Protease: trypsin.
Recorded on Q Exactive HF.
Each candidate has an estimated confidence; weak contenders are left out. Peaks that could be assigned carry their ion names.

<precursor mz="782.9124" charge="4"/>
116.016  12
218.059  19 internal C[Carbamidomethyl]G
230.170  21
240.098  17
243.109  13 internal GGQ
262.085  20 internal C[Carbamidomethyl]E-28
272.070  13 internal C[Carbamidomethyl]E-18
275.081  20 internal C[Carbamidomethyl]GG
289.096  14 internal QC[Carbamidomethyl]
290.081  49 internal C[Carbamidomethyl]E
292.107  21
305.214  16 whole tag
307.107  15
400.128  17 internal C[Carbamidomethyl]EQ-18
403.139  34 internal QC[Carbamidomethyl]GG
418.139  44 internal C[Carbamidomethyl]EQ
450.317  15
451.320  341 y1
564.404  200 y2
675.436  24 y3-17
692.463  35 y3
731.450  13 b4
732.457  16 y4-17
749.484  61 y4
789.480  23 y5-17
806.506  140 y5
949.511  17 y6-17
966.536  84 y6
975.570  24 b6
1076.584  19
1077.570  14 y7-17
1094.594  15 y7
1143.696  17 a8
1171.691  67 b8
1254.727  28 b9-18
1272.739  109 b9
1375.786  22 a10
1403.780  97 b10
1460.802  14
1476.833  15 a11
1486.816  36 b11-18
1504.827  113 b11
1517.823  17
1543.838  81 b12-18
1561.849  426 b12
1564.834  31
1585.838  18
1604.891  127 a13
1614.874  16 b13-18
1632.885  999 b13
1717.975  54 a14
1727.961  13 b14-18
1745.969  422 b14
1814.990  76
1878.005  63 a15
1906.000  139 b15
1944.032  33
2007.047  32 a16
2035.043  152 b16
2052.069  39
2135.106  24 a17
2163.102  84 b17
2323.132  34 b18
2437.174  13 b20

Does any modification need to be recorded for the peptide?
Yes, modified as follows: a TMTpro tag on the N-terminus, carbamidomethylation on C15, carbamidomethylation on C18 and a TMTpro tag on K23.

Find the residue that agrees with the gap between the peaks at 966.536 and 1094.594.
The spacing of 128.058 matches glutamine (Q), whose residue mass is 128.059.

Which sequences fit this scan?
#1 [TMTpro]-GNVRPFPVTMTGAIC[Carbamidomethyl]EQC[Carbamidomethyl]GGQIK[TMTpro] | 99%

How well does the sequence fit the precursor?
Referenced to the computed m/z of 782.9129, the error is -0.7 ppm.